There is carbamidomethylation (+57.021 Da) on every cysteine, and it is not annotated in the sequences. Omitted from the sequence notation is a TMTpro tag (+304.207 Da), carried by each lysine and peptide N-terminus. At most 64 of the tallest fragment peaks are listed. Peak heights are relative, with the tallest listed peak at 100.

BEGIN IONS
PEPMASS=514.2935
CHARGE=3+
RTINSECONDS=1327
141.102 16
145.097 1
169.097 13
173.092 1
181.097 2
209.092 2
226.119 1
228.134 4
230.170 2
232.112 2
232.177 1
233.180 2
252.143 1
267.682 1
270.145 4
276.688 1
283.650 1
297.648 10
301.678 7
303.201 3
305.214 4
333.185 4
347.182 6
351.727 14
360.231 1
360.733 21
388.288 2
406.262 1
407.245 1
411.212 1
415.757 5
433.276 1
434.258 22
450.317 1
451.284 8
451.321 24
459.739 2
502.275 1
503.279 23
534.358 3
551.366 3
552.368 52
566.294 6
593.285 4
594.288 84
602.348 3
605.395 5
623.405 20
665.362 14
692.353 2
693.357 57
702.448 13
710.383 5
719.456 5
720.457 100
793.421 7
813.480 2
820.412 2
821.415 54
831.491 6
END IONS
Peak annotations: internal PA-CO (141.102); internal AT-CO (145.097); internal PA (169.097); internal AT (173.092); internal QP (226.119); internal VQ (228.134); y(2)-H2O++ (267.682); internal PAT (270.145); y(2)++ (276.688); y(3)-H2O++ (303.201); whole tag (305.214); y(4)-H2O++ (351.727); y(4)++ (360.733); a(1)+ (406.262); y(5)-H2O++ (415.757); b(1)+ (434.258); y(1)+ (451.321); y(2)-H2O+ (534.358); y(2)+ (552.368); a(2)+ (566.294); b(2)+ (594.288); y(3)-H2O+ (605.395); y(3)+ (623.405); a(3)+ (665.362); b(3)+ (693.357); y(4)-H2O+ (702.448); y(4)+ (720.457); a(4)+ (793.421); b(4)+ (821.415); y(5)-NH3+ (831.491)
Rank 1: ECVQPATK [confident, 99%]
Formula: C54[13C]14H115N13[15N]4O20S; Calculated mass: 1539.8576 Da; Error: +0.7 ppm; Explained intensity: 84%; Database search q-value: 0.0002

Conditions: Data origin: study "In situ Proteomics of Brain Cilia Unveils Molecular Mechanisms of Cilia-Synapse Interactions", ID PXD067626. Taxon: Mus musculus. Sample details: extract: streptavidin-enriched biotinylated proteins; fraction: fraction 5. The protease used was trypsin. Fragmentation = HCD.